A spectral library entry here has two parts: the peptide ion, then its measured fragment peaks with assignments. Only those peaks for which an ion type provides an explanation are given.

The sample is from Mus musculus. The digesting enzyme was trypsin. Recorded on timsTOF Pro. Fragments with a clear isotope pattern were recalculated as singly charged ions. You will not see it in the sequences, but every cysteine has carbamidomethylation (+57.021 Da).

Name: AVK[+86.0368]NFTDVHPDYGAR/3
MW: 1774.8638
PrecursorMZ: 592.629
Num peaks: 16
385.24 8 b3
466.24 2 y4
499.29 2 b4
646.35 2 b5
815.38 4 y7
862.43 2 b7
914.45 5 y8
1029.48 6 y9
1130.52 11 y10
1277.59 11 y11
1374.62 2 y12-NH3
1391.64 48 y12
1587.75 4 y13-H2O
1605.77 73 y13
1704.84 8 y14
1775.87 100 precursor
How sure: 0.90